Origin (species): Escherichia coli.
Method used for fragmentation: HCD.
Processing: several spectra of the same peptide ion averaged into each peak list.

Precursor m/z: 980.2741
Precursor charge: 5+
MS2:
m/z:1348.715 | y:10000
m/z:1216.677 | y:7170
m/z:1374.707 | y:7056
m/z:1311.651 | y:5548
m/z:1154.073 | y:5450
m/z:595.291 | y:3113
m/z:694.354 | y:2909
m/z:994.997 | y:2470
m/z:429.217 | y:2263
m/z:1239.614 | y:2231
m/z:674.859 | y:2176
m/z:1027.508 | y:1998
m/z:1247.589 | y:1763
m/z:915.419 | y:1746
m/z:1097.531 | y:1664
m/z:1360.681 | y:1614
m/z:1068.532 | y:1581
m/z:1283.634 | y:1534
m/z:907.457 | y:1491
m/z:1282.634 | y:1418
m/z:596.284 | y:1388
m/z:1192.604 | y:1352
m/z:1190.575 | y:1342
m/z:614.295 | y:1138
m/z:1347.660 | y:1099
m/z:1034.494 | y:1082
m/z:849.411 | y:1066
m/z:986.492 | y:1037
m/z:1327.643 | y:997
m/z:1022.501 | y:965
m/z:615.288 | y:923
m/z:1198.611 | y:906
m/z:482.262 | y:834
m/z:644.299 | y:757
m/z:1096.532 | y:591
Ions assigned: y5 (595.29), y6 (694.35), y8 (907.46), y9 (1022.50), y13 (1374.71), y18(2+) (995.00), y19(2+) (1068.53), y23(2+) (1239.61), y25(2+) (1311.65), b4 (429.22), b10 (1097.53), y18-17(2+) (986.49), b12-18 (1327.64), int(PTTAWS) (644.30)
Matches:
1. MSPLPTVENQFTPTTAWSTSVGSGIGN[Deamidated]FYSNLHPALADNVVYAADR (0.50)
2. MSPLPTVEN[Deamidated]QFTPTTAWSTSVGSGIGNFYSNLHPALADNVVYAADR (0.05)